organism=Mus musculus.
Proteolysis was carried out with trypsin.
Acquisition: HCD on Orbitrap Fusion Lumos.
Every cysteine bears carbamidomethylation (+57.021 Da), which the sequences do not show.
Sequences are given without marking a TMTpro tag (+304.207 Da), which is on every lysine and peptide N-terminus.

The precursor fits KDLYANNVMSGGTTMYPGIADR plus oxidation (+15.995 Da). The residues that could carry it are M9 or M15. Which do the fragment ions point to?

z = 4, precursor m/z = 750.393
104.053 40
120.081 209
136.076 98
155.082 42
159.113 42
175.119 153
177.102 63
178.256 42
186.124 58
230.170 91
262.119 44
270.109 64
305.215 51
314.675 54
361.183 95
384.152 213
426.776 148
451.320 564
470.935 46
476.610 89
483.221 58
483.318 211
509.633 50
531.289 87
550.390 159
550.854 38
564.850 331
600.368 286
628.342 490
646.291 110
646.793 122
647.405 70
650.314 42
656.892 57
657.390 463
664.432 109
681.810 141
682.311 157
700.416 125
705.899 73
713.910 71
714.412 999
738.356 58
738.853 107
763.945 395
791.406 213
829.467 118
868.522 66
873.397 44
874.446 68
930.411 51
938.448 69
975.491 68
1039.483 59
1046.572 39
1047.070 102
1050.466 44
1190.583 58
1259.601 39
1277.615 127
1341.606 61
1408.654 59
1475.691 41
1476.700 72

The peptide is KDLYANNVMSGGTTM(+15.99)YPGIADR; the site is M15. Take b9^2+ at 829.467, y8 at 938.448 and y13 at 1341.606: this evidence fits M15 and not M9.

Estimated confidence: 90%
Fragment annotation: b7^2+ (714.412), y6 (628.342), b6^2+ (657.390), b8^2+ (763.945), b4^2+ (564.850), b5^2+ (600.368), y7 (791.406), b3^2+ (483.318), y1 (175.119), b2^2+ (426.776), y13-CH4SO (1277.615), b9^2+ (829.467), immonium Y (136.076), y3 (361.183), y5 (531.289), b7-NH3^2+ (705.899), y8 (938.448), y9-CH4SO (975.491), y8-CH4SO (874.446), y13 (1341.606), y9 (1039.483), y14-CH4SO (1408.654), y12-CH4SO (1190.583), y6^2+ (314.675), intact tag (305.215), internal-PG (155.082), immonium M (104.053)